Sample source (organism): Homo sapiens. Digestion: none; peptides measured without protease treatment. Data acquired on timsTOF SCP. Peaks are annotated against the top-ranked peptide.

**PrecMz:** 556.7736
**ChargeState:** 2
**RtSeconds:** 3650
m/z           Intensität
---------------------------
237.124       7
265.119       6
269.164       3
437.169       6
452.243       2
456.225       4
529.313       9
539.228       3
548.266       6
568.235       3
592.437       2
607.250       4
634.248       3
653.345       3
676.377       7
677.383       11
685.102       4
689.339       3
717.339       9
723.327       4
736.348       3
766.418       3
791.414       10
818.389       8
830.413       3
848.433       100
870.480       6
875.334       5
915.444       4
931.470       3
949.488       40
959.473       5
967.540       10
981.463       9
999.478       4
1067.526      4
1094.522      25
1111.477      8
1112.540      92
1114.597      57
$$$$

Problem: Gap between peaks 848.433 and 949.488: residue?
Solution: The step is 101.055; threonine (T) has residue mass 101.048 and matches it.

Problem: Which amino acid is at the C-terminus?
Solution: L/I = leucine or isoleucine.

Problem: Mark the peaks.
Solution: y2 +HI at 269.164, y4 +FL at 529.313, y5 +F at 676.377, y6 +D at 791.414, y7 +G at 848.433, y8 +T at 949.488, b2 +YT at 265.119, b4 +GD at 437.169, b8 at 981.463, y7-H2O at 830.413, y8-H2O at 931.470, a2 at 237.124, precursor-NH3^2+ at 548.266, precursor at 1112.540

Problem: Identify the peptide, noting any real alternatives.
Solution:
1. YTGDFFLHI - almost certain

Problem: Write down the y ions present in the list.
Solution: y2, y4, y5, y6, y7 and y8.